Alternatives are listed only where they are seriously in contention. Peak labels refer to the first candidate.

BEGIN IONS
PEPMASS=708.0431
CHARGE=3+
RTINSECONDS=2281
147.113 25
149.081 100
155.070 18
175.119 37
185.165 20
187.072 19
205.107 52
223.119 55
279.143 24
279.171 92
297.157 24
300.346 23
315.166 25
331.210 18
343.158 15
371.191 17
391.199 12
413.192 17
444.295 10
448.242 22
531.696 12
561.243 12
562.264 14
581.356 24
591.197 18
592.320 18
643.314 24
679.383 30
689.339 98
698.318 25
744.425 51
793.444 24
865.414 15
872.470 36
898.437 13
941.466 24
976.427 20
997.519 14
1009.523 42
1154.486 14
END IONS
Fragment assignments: 175.119: y1 | 331.210: y3 | 444.295: y4 | 581.356: y5 | 744.425: y6 | 872.470: y7 | 1009.523: y8 | 997.519: y17++ | 297.157: internal NSL-H2O | 315.166: internal NSL
Top hit: KIDNSLNTNIHQYHIVGR
Est. probability: 0.90
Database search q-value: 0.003; Protein match: 60S ribosomal protein L18a (PF3D7_1341200, Q8IDS6); Measured neutral mass: 2121.107 Da; Stretches of unproven order: I2-I10, V16-G17

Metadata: Species sampled: Plasmodium falciparum 3D7. Sample conditions: strain: 3D7. Digestion of the proteins employed trypsin. The measurements used Q Exactive HF-X as the mass spectrometer and HCD for fragmentation.